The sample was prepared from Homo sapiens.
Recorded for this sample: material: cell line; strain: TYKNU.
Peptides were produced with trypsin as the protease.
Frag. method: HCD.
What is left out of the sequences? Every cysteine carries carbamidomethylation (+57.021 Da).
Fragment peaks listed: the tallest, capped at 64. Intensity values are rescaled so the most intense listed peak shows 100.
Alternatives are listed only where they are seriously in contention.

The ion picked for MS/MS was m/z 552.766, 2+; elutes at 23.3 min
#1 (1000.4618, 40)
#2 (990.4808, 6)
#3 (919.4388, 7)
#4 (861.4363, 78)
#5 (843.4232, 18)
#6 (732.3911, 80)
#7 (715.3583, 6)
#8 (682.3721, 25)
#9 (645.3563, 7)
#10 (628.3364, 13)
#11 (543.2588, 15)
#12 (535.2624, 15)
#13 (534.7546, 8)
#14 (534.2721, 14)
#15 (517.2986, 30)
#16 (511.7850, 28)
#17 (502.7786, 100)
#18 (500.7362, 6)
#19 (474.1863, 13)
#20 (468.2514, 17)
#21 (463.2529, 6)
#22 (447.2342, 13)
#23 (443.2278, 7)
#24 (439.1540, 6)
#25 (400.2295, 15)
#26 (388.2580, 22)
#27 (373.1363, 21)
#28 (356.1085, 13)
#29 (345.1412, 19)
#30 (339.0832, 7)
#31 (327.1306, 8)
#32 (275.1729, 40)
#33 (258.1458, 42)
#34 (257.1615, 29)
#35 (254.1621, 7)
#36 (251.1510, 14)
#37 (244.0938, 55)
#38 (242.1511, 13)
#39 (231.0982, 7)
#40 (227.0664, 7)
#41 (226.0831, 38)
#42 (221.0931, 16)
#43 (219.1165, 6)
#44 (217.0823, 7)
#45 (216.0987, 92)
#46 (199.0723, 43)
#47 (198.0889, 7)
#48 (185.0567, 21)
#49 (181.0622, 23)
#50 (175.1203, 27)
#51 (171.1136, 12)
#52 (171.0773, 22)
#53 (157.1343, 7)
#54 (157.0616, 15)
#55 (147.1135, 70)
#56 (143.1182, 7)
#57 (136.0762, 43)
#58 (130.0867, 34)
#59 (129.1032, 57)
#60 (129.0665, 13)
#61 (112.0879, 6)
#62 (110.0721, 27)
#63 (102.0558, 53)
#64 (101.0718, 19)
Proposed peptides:
#1 NEESQEIQK (99%)
Matched intensity: 60%
Bond coverage: 8 of 8
Precursor neutral mass: 1103.517 Da
Order not shown by the fragments: none
Peaks accounted for: {"101.0718": "imm Q", "102.0558": "imm E", "129.1032": "y1-H2O", "130.0867": "y1-NH3", "147.1135": "y1", "199.0723": "internal ES-H2O", "216.0987": "a2", "217.0823": "internal ES", "226.0831": "b2-H2O", "227.0664": "b2-NH3", "242.1511": "internal IQ", "244.0938": "b2", "257.1615": "y2-H2O", "258.1458": "y2-NH3", "275.1729": "y2", "345.1412": "a3", "356.1085": "b3-NH3", "373.1363": "b3", "388.2580": "y3", "474.1863": "internal EESQ", "517.2986": "y4", "628.3364": "y5-NH3", "645.3563": "y5", "715.3583": "y6-NH3", "732.3911": "y6", "843.4232": "y7-H2O", "861.4363": "y7", "990.4808": "y8"}